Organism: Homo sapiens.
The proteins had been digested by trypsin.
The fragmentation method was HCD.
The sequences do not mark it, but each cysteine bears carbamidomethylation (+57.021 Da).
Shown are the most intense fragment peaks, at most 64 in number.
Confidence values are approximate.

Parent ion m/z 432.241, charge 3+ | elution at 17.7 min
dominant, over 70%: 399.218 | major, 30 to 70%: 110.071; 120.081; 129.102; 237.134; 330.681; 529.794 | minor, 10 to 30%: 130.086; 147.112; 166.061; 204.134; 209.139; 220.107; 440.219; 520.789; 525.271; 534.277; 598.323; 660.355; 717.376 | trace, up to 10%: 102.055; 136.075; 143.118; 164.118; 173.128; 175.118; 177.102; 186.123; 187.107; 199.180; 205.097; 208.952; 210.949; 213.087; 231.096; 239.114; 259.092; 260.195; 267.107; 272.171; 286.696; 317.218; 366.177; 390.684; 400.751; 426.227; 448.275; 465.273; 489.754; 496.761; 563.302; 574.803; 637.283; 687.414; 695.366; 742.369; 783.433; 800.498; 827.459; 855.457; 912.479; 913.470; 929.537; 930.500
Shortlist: {"VHEEIDRVIGK": 0.99}
Modifications: none; Molecular formula: C56H95N17O18; Matched intensity: 55%
Interpreted peaks:
399.218: y10³⁺
237.134: b2
129.102: y1-H2O
110.071: immonium H
529.794: y9²⁺
204.134: y2
147.112: y1
130.086: y1-NH3
598.323: y10²⁺
520.789: y9-H2O²⁺
440.219: b7²⁺
209.139: a2
186.123: y2-H2O
800.498: y7
465.273: y8²⁺
286.696: y5²⁺
929.537: y8
366.177: b3
489.754: b8²⁺
400.751: y7²⁺
317.218: y3
687.414: y6
574.803: b10²⁺
102.055: immonium E
187.107: y2-NH3
Likely also present: FGPDTSLK, 2+, precursor 432.72. Ions: b2 205.097, y2 260.195, y4 448.275, y5 563.302, y6 660.355, y7 717.376